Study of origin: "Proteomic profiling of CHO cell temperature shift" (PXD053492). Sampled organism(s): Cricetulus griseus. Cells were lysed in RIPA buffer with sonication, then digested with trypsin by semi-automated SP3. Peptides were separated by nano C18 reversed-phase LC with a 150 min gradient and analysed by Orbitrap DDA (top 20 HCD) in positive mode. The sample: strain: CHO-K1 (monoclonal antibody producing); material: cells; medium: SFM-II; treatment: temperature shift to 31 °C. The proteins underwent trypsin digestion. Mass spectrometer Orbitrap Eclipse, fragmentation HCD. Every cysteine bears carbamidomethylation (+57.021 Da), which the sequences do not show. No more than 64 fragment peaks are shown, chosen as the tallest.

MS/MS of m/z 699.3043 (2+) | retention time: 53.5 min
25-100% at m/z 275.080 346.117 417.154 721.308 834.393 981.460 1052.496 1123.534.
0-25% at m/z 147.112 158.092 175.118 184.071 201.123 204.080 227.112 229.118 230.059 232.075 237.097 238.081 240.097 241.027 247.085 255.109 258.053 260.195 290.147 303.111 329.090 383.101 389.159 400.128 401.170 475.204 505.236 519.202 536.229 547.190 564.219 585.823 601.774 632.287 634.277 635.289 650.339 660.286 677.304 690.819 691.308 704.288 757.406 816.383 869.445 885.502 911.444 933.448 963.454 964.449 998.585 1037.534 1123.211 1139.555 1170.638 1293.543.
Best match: NCAAFLSESQDR (confidence 99%)
Molecular formula: C56H88N18O22S | Protein: ATP synthase peripheral stalk subunit d, mitochondrial (Atp5pd, G3GTF9) | Residues: 100-111 | Measured neutral mass: 1396.594 Da | Order not fixed by the main ion series: N1-C2, S9-Q10
Identified fragments: 158.09: y1-NH3; 175.12: y1; 201.12: int LS; 204.08: int CA-CO; 232.08: int CA; 247.09: a2; 258.05: b2-NH3; 275.08: b2; 290.15: y2; 303.11: int CAA; 329.09: b3-NH3; 346.12: b3; 389.16: a4; 400.13: b4-NH3; 417.15: b4; 505.24: y4; 536.23: a5; 547.19: b5-NH3; 564.22: b5; 634.28: y5; 677.30: b6; 704.29: y6-NH3; 721.31: y6; 816.38: y7-H2O; 834.39: y7; 963.45: y8-H2O; 981.46: y8; 1052.50: y9; 1123.53: y10